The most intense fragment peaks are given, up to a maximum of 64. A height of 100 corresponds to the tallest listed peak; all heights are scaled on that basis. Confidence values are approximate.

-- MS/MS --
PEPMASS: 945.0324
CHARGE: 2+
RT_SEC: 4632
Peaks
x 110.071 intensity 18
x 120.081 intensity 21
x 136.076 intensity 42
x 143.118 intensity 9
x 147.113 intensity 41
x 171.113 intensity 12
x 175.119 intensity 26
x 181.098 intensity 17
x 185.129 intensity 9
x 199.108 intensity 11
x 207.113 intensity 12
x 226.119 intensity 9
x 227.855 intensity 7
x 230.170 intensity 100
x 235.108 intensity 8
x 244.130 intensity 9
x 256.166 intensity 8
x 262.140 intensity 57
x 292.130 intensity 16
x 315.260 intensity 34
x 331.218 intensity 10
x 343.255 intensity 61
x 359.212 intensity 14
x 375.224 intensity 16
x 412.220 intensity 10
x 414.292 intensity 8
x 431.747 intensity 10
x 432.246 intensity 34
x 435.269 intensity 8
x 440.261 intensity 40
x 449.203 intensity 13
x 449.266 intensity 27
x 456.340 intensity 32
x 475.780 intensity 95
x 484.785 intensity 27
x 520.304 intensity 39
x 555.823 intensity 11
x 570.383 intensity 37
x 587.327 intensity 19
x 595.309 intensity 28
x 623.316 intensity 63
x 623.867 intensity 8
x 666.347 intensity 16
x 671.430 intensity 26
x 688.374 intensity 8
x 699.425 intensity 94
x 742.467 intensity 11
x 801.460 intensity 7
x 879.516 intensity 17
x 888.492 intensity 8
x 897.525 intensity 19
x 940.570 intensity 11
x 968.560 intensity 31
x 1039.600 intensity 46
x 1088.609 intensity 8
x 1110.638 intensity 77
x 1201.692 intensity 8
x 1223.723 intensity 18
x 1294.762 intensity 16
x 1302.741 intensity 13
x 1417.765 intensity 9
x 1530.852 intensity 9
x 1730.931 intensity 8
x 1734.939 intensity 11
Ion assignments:
- y1 +R, 175.119
- y11, 1088.609
- y12 +I, 1201.692
- y13 +T, 1302.741
- y14 +D, 1417.765
- y15 +I, 1530.852
- b1 +(+229.16)-E, 359.212
- b3 +ID, 587.327
- b4 +T, 688.374
- b5 +I, 801.460
- b6 +S, 888.492
- a1, 331.218
- intact tag, 230.170
Peptide: (+229.16)-EIDTISVSSALQIAGR 90%
Calculated mass: 1888.0468 Da; Explained intensity: 15%; Backbone bonds with an ion: 7 of 15; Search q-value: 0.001; Taxon: Drosophila melanogaster; Measured neutral mass: 1888.050 Da; Order taken from the database: V7-G15

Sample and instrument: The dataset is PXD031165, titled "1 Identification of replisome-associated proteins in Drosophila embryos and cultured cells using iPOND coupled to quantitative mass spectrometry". Derived from Drosophila melanogaster. Sample details: extract: iPOND streptavidin pull-down of EdU-labelled nascent chromatin; multiplexed conditions: EdU pulse and thymidine chase replicates. Digestion of the proteins employed trypsin. Peptide fragmentation: HCD.